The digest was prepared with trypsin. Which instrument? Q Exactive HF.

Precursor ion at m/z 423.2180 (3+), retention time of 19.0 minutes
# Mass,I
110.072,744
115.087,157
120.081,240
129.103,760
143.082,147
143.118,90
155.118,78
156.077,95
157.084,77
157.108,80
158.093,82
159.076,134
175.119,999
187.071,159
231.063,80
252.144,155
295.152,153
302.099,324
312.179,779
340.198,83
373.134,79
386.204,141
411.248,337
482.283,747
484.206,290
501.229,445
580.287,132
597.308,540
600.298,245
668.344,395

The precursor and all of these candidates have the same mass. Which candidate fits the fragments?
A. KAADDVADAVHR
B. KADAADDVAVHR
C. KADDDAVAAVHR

A: KAADDVADAVHR. Matching the b and y ions to the spectrum gives 9 for A, 5 for B and 4 for C.

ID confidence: 99%
Fragment matches: y1 175.119, y2 312.179, y4 482.283, H immonium 110.072, y5 597.308, b5 501.229, y6 668.344, y3 411.248, int. ADD 302.099, b5-NH3 484.206, b6 600.298, int. AD 187.071, int. AA-CO 115.087, y2-NH3 295.152, int. AA 143.082, b4 386.204, int. AD-CO 159.076, y5-NH3 580.287, y1-NH3 158.093, y1-H2O 157.108, int. DD 231.063, int. AADD 373.134